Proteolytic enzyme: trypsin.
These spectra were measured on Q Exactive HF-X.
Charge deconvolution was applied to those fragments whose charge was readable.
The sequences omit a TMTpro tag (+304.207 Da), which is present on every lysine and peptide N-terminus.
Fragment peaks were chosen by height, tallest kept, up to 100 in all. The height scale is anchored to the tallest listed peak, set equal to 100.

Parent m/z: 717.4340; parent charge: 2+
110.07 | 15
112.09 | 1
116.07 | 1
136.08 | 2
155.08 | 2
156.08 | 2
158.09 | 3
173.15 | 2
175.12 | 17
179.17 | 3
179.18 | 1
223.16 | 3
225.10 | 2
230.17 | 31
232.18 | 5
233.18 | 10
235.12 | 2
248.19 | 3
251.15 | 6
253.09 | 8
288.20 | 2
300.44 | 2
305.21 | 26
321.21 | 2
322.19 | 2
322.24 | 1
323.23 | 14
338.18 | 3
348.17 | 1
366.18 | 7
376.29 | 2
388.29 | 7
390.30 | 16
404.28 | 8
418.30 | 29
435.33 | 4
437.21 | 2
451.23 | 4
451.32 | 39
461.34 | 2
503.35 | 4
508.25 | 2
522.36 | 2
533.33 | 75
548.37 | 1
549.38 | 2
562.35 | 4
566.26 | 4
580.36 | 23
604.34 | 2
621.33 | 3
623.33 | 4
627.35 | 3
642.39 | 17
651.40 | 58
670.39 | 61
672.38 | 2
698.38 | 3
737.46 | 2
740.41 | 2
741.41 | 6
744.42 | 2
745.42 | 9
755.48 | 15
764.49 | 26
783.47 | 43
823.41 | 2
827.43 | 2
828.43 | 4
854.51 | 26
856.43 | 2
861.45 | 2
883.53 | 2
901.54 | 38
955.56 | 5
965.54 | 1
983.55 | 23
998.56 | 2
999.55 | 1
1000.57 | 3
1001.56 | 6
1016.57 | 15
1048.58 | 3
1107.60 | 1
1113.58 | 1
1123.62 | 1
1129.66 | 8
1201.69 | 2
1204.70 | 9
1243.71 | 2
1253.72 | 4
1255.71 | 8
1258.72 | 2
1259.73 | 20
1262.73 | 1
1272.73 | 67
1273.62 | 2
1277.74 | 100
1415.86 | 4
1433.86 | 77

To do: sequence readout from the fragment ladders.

A neutral mass of 1432.853 Da follows from the precursor at m/z 717.4340 with charge 2+.

y ladder as read from the C-terminus, with water plus a proton (19.018) as the base:
y1 451.32: +432.30 = K(+304.21)
y2 580.36: +129.04 = E
y3 651.40: +71.04 = A
y4 764.49: +113.09 = L/I
y5 901.54: +137.05 = H
y6 1016.57: +115.03 = D
Gap between the last y ion and the whole peptide (MH+): 417.29 = L/I with the terminal +304.21

b-ion series, N-terminus onward, starting at 1.007 (a proton):
b1 418.30: +417.29 = L/I with the terminal +304.21
b2 533.33: +115.03 = D
b3 670.39: +137.06 = H
b4 783.47: +113.08 = L/I
b5 854.51: +71.04 = A
b6 983.55: +129.04 = E
Whole peptide (MH+, less water) minus the last b ion: 432.30 = K(+304.21)

Match = LDHLAEK, mass (calc.) = 1432.854 Da. The steps do not tell L from I, so the letters chosen there are not shown by the ladders.

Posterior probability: 99%
Peak assignments:
- p, 1433.86
- b2, 533.33
- b3, 670.39
- y3, 651.40
- b4, 783.47
- y1, 451.32
- y5, 901.54
- b1, 418.30
- b5, 854.51
- intact tag, 305.21
- y4, 764.49
- b6, 983.55
- y2, 580.36
- a3, 642.39
- a1, 390.30
- immonium H, 110.07
- y6, 1016.57
- a4, 755.48
- internal-DH, 253.09
- internal-DHL, 366.18
- internal-HL, 251.15
- a6, 955.56
- y2-18, 562.35
- internal-HL-28, 223.16
- internal-DHLA, 437.21
- y6-18, 998.56
- internal-HLA, 322.19
- y5-18, 883.53
- internal-DH-28, 225.10
- y6-17, 999.55
- b6-18, 965.54